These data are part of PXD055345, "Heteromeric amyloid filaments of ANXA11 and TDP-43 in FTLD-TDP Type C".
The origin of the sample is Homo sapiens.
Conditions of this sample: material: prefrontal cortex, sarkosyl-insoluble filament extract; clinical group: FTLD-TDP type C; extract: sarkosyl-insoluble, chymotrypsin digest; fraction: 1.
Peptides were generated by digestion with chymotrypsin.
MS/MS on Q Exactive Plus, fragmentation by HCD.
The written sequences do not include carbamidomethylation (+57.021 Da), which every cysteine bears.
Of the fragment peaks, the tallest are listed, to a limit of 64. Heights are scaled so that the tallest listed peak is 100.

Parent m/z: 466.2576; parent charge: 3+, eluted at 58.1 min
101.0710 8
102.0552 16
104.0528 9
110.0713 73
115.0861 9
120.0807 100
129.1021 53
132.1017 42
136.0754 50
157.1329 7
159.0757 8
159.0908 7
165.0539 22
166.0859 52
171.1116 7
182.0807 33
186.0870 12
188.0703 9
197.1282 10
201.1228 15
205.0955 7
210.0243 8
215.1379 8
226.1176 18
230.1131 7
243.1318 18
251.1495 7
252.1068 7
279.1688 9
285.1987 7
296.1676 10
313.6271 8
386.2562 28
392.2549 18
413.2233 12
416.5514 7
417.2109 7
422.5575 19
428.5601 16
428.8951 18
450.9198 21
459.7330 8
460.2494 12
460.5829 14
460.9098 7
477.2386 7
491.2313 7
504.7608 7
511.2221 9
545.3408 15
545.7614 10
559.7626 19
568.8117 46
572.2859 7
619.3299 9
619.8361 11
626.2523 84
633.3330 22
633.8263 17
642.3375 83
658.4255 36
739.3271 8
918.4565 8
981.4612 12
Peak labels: 132.1017 [y1] | 545.3408 [y4] | 658.4255 [y5] | 386.2562 [y6++] | 511.2221 [b4] | 626.2523 [b5] | 313.6271 [b5++] | 739.3271 [b6] | 504.7608 [b8++] | 568.8117 [b9++] | 633.3330 [b10++] | 243.1318 [y2-H2O] | 460.2494 [precursor-H2O+++] | 460.5829 [precursor-NH3+++] | 101.0710 [imm Q] | 102.0552 [imm E]
Peptide call: [Gln->pyro-Glu]-QRENDLLRKEL, probability 99%
Mods: cyclisation to pyroglutamate on the N-terminus | Formula: C59H101N19O20 | Backbone bonds with an ion: 7 of 10 | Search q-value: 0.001 | Protein: ERC protein 2 (ERC2, O15083) | Position in protein: 158-168 | Measured neutral mass: 1395.751 Da